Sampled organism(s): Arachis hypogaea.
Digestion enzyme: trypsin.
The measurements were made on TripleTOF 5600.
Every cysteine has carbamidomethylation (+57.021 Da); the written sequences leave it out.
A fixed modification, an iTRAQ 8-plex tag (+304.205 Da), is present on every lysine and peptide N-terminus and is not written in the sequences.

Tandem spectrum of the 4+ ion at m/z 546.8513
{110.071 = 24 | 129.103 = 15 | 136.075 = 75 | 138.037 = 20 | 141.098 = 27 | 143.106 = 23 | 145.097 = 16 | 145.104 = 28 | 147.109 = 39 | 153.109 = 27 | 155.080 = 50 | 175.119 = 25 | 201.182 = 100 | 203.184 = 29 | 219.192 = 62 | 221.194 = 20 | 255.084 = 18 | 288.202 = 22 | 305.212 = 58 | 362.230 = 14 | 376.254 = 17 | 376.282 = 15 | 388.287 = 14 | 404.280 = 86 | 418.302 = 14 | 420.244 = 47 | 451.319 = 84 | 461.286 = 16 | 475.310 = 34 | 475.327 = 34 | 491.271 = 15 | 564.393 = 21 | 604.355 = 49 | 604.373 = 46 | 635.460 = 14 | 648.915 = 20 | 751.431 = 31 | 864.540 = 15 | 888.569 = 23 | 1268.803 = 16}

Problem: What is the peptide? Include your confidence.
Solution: VAEFLKPGVALK (very strong)

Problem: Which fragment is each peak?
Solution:
404.280  b(1)
451.319  y(1)
305.212  whole tag
604.355  b(3)
475.310  b(2)
751.431  b(4)
888.569  y(6)
564.393  y(2)
648.915  b(6)++
376.282  a(1)

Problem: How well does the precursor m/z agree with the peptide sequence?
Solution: The theoretical value, m/z 546.8525, yields a relative error of -2.2 ppm.

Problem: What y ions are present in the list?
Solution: y1, y2 and y6.

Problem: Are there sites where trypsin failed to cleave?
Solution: No missed sites.